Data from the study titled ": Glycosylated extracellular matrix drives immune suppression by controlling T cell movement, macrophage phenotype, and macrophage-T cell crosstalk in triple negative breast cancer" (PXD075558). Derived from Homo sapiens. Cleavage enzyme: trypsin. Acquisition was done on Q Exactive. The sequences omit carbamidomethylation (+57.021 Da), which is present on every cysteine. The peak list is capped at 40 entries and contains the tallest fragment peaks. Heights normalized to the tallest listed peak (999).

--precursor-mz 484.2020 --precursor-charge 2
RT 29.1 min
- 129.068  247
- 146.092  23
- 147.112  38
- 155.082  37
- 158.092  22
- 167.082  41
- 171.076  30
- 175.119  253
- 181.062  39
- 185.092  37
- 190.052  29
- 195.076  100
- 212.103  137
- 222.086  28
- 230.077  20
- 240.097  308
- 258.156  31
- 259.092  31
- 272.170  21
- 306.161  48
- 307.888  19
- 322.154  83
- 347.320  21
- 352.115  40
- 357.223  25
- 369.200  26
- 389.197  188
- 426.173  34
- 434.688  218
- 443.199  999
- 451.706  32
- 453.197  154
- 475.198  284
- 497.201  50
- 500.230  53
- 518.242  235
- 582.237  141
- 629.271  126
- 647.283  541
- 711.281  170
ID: QQEEMM(ox)R
Confidence: 60%
Also possible: QQEEM(ox)MR (prob. 35%)
The site of the modification is ambiguous.
Source protein: Non-POU domain-containing octamer-binding protein (NONO, Q15233)
Location: 358-364
Explained peaks (best match): [(158.092, "y1-NH3"), (175.119, "y1"), (240.097, "b2-NH3"), (258.156, "y2-CH4SO"), (322.154, "y2"), (389.197, "y3-CH4SO"), (453.197, "y3"), (475.198, "p-H2O++"), (497.201, "b4-H2O"), (518.242, "y4-CH4SO"), (582.237, "y4"), (647.283, "y5-CH4SO"), (711.281, "y5")]